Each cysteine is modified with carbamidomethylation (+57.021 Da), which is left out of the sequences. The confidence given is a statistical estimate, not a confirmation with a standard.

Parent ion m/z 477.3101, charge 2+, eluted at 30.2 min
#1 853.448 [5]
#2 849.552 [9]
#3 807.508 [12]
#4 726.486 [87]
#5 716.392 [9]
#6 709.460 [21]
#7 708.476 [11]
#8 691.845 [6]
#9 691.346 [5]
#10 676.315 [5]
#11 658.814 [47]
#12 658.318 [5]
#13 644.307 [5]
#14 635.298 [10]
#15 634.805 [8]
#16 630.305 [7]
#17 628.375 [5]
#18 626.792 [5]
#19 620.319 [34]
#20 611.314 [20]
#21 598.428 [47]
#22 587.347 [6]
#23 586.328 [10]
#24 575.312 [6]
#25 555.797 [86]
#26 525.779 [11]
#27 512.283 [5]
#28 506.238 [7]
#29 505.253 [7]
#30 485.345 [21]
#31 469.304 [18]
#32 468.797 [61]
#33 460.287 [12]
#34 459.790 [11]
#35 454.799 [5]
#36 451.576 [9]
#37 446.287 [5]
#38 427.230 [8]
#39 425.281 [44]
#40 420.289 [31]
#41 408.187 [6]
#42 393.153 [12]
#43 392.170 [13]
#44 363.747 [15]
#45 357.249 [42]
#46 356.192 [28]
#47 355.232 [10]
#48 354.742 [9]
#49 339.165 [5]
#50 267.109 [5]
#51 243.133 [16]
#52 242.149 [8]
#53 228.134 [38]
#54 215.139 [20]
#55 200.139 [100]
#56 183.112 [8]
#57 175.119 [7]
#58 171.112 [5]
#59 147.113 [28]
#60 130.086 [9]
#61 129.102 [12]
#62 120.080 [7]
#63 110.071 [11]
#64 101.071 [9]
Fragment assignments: 147.113 (y1), 357.249 (y3), 485.345 (y4), 598.428 (y5), 726.486 (y6), 363.747 (y6^2+), 420.289 (y7^2+), 228.134 (b2), 356.192 (b3), 807.508 (b7), 129.102 (y1-18), 130.086 (y1-17), 709.460 (y6-17), 355.232 (y6-17^2+), 339.165 (b3-17), 200.139 (a2), 468.797 (precursor-17^2+), 242.149 (internal-LQ), 101.071 (Q immonium)
Sequence: NLQLKPLK
Certainty: 99%
Other possibilities: none
Modified residues: none; Precursor mass error: -1.4 ppm; Backbone bonds with an ion: 6 of 7; Precursor neutral mass: 952.606 Da; Order not shown by the fragments: P6-L7

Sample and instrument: Sample details: run type: standard. Note that fragmentation was by HCD. Material: synthetic peptides.